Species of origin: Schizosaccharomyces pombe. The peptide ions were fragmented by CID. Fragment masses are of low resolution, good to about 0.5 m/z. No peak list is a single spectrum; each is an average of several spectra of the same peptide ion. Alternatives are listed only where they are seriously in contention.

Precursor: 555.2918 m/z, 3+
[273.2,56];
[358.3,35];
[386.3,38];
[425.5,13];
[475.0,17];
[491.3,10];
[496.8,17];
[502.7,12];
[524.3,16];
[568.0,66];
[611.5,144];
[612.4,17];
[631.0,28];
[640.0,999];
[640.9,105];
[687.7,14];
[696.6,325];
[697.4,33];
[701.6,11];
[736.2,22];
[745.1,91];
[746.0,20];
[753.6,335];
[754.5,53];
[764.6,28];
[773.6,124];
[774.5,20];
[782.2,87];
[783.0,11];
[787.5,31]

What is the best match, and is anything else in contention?
TGNLGSSVVVSREGSSK
Est. probability: 99%
Runners-up: n/a

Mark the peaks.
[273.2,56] b3;
[358.3,35] ?;
[386.3,38] b4;
[425.5,13] ?;
[475.0,17] ?;
[491.3,10] ?;
[496.8,17] ?;
[502.7,12] ?;
[524.3,16] ?;
[568.0,66] y11^2;
[611.5,144] y12^2;
[612.4,17] ?;
[631.0,28] y13-H2O^2;
[640.0,999] y13^2;
[640.9,105] ?;
[687.7,14] ?;
[696.6,325] y14^2;
[697.4,33] ?;
[701.6,11] ?;
[736.2,22] ?;
[745.1,91] ?;
[746.0,20] ?;
[753.6,335] y15^2;
[754.5,53] ?;
[764.6,28] ?;
[773.6,124] ?;
[774.5,20] ?;
[782.2,87] y16^2;
[783.0,11] ?;
[787.5,31] ?

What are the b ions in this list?
b3 and b4.

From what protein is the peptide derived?
Large ribosomal subunit protein eL22 (rpl22, Q09668), residues 44 to 60.

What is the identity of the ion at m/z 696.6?
You are looking at y14^2 at m/z 696.6, which corresponds to the last 14 residues (LGSSVVVSREGSSK), charge 2+.